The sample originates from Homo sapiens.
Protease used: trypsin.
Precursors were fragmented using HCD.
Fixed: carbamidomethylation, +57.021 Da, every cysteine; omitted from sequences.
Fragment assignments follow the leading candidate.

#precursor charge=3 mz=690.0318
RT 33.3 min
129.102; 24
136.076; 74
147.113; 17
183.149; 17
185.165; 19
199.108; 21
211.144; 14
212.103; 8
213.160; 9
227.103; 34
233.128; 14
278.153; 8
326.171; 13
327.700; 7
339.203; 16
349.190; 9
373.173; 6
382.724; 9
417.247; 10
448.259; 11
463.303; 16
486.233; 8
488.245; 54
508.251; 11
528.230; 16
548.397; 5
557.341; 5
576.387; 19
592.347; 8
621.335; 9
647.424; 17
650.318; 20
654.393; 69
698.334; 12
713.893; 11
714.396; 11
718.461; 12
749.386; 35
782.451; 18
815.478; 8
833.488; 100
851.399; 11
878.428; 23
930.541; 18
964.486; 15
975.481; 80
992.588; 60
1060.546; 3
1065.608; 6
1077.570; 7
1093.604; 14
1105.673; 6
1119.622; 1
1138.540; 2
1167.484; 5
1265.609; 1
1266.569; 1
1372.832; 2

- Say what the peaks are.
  {"147.113": "y1 +K", "278.153": "y2 +M", "349.190": "y3 +A", "448.259": "y4 +V", "650.318": "y6 +SD", "749.386": "y7 +V", "878.428": "y8 +E", "975.481": "y9 +P", "488.245": "y9²⁺", "1138.540": "y10 +Y", "213.160": "b2 +VL", "463.303": "b4 +LH", "576.387": "b5 +L", "647.424": "b6 +A", "718.461": "b7 +A", "833.488": "b8 +D", "417.247": "b8²⁺", "930.541": "b9 +P", "1093.604": "b10 +Y", "129.102": "y1-H2O", "815.478": "b8-H2O", "185.165": "a2", "1065.608": "a10", "199.108": "internal-PE-CO", "227.103": "internal-PE", "326.171": "internal-PEV", "373.173": "internal-SDVA", "528.230": "internal-PEVSD", "136.076": "imm Y"}

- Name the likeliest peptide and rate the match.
    VLLHLAADPYPEVSDVAMK (very high)

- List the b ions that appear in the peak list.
  b2, b4, b5, b6, b7, b8, b9 and b10.

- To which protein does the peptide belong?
  Regulatory-associated protein of mTOR (RPTOR, Q8N122), residues 814 to 832.